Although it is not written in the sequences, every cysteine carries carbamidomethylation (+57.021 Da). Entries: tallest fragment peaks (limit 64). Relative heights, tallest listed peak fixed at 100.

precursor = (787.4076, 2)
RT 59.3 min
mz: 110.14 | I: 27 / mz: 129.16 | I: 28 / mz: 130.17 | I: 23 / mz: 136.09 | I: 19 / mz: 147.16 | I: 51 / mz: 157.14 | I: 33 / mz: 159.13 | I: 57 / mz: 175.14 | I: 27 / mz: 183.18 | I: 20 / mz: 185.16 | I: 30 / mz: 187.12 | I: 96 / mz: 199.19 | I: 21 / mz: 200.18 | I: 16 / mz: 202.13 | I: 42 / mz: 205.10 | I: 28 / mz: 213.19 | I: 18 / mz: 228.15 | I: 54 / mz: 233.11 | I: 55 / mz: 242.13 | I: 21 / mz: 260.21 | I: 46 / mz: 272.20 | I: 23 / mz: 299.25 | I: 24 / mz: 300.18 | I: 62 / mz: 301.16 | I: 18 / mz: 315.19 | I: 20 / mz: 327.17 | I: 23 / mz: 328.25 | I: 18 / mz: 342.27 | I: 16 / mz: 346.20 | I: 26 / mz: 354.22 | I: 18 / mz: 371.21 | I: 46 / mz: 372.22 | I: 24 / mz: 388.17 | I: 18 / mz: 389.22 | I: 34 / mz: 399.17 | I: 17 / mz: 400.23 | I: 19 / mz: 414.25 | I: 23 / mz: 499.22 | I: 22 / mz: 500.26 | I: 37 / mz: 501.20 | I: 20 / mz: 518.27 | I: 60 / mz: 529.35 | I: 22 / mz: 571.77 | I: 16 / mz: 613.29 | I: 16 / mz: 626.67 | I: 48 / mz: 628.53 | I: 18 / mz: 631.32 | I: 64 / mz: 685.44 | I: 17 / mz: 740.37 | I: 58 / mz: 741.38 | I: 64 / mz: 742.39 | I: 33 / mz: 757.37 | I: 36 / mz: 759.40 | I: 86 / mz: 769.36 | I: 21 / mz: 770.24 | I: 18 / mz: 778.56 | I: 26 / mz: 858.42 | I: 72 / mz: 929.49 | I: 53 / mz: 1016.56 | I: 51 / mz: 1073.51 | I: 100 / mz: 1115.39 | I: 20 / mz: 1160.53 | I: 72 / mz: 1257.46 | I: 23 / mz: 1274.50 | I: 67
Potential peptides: {"DAINSGSAVQLEEIK": "99%"}
Modifications: none
Chemical formula: C66H112N18O26
Theoretical neutral mass: 1572.7995 Da
Mass error: +0.7 ppm
Matched intensity: 49%
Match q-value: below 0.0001
Taxon: Salmonella phage
Measured neutral mass: 1572.801 Da
Peak annotations: {"147.16": "y1", "260.21": "y2", "389.22": "y3", "518.27": "y4", "631.32": "y5", "759.40": "y6", "858.42": "y7", "929.49": "y8", "1016.56": "y9", "1073.51": "y10", "1160.53": "y11", "1274.50": "y12", "187.12": "b2", "300.18": "b3", "414.25": "b4", "129.16": "y1-H2O", "242.13": "y2-H2O", "613.29": "y5-H2O", "571.77": "y11-H2O^2+", "159.13": "a2", "272.20": "a3", "778.56": "precursor-H2O^2+"}

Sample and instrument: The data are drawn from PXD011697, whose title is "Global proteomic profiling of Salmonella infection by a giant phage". This sample is of Salmonella phage SPN3US origin. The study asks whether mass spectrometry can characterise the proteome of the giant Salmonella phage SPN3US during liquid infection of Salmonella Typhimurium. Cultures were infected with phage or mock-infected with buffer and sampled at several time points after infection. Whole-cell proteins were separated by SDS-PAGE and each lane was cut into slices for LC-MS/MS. Recorded for this sample: material: cells; medium: M9CA medium with glucose. Enzyme: trypsin. Instrument for these spectra: Orbitrap Fusion Lumos. Low-resolution MS/MS; allow 0.5 m/z on fragment masses.